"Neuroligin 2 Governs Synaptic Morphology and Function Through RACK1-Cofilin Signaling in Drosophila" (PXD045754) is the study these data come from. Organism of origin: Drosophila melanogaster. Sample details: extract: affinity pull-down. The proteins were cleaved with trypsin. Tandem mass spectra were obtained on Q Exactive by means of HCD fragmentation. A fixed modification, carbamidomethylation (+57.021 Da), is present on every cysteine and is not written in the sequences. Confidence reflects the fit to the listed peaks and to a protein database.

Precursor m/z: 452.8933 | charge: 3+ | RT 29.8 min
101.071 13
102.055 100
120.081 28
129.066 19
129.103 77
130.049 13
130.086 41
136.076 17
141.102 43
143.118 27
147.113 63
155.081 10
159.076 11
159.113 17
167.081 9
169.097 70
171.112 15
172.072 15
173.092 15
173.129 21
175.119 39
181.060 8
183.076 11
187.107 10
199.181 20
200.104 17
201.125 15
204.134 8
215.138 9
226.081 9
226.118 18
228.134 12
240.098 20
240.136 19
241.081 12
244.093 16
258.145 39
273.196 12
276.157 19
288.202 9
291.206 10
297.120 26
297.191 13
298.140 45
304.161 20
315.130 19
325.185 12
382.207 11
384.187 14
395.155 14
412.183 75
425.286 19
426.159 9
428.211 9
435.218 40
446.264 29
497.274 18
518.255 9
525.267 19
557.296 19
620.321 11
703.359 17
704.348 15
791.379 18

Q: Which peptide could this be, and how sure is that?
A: PAENLEEQGLEK
Confidence: 0.99

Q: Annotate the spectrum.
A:
imm Q	101.071
imm E	102.055
y1-H2O	129.103
y1-NH3	130.086
a2	141.102
y1	147.113
b2	169.097
y2-H2O	258.145
y2	276.157
int(AEN-H2O)	297.120
b3	298.140
int(AEN)	315.130
a4	384.187
b4-NH3	395.155
b4	412.183
int(AENL)	428.211
y4	446.264
a5	497.274
b5	525.267
y5-NH3	557.296
y6	703.359

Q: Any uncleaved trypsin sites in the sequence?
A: None present.